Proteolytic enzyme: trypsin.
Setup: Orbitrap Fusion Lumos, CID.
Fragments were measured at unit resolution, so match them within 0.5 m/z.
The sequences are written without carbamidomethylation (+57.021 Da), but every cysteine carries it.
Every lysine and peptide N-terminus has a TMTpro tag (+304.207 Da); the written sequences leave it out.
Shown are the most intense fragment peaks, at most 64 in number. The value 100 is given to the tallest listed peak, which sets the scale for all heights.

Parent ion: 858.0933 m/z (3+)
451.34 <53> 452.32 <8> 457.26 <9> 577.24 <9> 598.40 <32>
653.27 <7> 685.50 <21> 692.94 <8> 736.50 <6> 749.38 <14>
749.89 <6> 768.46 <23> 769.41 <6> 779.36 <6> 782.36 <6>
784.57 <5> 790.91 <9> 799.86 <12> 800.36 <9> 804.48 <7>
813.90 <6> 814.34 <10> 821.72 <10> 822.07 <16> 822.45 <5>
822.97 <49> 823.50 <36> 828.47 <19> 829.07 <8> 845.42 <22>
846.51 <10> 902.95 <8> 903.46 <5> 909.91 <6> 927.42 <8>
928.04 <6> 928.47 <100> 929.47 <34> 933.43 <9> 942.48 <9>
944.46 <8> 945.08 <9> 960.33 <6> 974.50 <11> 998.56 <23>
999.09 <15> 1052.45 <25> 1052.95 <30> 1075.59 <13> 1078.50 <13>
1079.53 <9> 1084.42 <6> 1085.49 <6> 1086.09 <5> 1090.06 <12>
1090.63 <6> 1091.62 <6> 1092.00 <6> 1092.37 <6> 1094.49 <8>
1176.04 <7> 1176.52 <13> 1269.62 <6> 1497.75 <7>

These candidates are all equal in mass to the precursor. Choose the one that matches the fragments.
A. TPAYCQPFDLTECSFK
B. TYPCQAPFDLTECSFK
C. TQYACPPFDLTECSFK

C - TQYACPPFDLTECSFK. Matched fragment ions of the b and y series: 9 for A, 9 for B and 13 for C.

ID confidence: 0.99
Fragment ions:
451.34 → y1+
452.32 → y1+ M+1
598.40 → y2+
685.50 → y3+
692.94 → b9++
749.38 → b10++
768.46 → b4+
769.41 → b4+ M+1
790.91 → b11-H2O++
799.86 → b11++
813.90 → y11-H2O++
822.97 → y11++
828.47 → y4-NH3+
845.42 → y4+
846.51 → y4+ M+1
902.95 → y12++
928.47 → b5+
929.47 → b5+ M+1
944.46 → b13++
974.50 → y5+
1052.95 → b15-H2O++
1075.59 → y6+
1269.62 → b8+
1497.75 → b10+